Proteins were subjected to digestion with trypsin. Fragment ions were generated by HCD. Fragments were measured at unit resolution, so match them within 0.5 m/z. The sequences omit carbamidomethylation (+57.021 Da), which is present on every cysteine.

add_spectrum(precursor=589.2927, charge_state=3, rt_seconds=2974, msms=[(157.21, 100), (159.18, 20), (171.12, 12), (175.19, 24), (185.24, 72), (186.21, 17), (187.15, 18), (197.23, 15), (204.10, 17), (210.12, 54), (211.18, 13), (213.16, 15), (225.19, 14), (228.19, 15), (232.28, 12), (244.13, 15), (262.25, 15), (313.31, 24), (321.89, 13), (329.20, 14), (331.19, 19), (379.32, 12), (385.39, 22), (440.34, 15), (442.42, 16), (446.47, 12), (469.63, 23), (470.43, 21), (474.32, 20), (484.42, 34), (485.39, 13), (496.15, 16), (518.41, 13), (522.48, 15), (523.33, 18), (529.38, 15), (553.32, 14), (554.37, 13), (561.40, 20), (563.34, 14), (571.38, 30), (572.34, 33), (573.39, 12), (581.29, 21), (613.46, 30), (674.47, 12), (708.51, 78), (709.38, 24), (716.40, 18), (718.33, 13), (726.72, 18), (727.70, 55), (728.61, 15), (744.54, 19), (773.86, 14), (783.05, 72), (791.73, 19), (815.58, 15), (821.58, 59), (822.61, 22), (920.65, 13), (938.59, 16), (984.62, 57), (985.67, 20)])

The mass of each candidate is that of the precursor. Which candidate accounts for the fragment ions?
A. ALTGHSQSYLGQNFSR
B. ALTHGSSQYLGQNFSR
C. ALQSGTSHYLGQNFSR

The answer is C. The counts of b and y ions that match are 9 for A, 9 for B and 12 for C.

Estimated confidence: confident
Ion assignments: a2 or y1-H2O = 157.21, y1 = 175.19, b2 = 185.24, y2 = 262.25, b3 = 313.31, b5-NH3 = 440.34, y4 = 523.33, y9++ = 561.40, b12-H2O++ = 613.46, y6 = 708.51, y6 isotope = 709.38, y13++ = 727.70, y14++ = 791.73, y7 = 821.58, y7 isotope = 822.61, y8 = 984.62, y8 isotope = 985.67